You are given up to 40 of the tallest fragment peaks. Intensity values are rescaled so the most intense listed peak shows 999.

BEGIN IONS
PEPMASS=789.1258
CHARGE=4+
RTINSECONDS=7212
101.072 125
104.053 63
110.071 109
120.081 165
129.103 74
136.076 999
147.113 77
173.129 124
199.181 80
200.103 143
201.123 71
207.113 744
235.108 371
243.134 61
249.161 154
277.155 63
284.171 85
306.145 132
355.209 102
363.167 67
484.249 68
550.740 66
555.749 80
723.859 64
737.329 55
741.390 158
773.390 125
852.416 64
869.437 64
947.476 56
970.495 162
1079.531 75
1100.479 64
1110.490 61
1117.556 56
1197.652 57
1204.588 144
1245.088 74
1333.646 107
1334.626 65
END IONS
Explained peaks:
147.113 → y1
284.171 → y2
355.209 → y3
484.249 → y4
741.390 → y7
869.437 → y8
970.495 → y9
1117.556 → y10
1204.588 → y11
1333.646 → y12
723.859 → y13^2
235.108 → b2
306.145 → b3
129.103 → y1-H2O
852.416 → y8-NH3
207.113 → a2
173.129 → internal-SI-CO
200.103 → internal-AQ
201.123 → internal-SI
243.134 → internal-IE
249.161 → internal-YI-CO
277.155 → internal-YI
363.167 → internal-AQY
101.072 → immonium Q
104.053 → immonium M
110.071 → immonium H
120.081 → immonium F
136.076 → immonium Y
Peptide call: AYAANSH[Carbamidomethyl]QGQM[Oxidation]LAQYIESFTQGSIEAHK (confidence 0.25)

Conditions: Species listed for the study: Homo sapiens and Mus musculus. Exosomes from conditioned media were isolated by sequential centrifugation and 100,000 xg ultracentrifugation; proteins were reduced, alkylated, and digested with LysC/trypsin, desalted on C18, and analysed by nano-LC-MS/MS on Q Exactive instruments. The sample: material: exosomes from cell culture supernatant; extract: sequential ultracentrifugation, tryptic digest. The protein sample was treated with trypsin for digestion. Fragmentation: HCD.